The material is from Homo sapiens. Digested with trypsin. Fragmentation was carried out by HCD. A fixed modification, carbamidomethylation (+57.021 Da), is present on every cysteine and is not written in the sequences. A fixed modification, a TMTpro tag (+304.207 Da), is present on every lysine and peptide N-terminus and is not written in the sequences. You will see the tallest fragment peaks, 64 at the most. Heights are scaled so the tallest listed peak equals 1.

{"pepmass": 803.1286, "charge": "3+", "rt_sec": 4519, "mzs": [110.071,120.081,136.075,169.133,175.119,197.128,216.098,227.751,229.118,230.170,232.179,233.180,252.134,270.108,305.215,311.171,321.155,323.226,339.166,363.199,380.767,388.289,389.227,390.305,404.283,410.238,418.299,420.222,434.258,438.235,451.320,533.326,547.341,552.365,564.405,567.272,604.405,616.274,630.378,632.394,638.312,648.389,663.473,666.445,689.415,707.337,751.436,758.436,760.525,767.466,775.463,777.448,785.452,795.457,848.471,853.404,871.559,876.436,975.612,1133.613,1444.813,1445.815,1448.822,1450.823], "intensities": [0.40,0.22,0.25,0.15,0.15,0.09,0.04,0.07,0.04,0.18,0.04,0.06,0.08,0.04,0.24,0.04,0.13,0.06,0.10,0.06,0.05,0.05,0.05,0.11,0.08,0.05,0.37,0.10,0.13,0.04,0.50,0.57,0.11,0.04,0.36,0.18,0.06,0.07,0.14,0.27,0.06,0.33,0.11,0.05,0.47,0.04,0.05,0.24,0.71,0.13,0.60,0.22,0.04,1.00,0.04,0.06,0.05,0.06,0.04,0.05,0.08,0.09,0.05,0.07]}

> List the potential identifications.
EITFPPGSVEASQPVLK
Match confidence: 99%

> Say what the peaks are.
451.320 [y1] | 564.405 [y2] | 663.473 [y3] | 760.525 [y4] | 380.767 [y4^2] | 975.612 [y6] | 758.436 [y12^2] | 434.258 [b1] | 547.341 [b2] | 648.389 [b3] | 795.457 [b4] | 1133.613 [b8] | 871.559 [y5-NH3] | 630.378 [b3-H2O] | 777.448 [b4-H2O] | 767.466 [a4] | 169.133 [int. PV-CO] | 197.128 [int. PV] | 216.098 [int. SQ] | 229.118 [int. VE] | 252.134 [int. PPG] | 339.166 [int. PPGS] | 438.235 [int. PPGSV] | 120.081 [immonium F] | 305.215 [intact tag]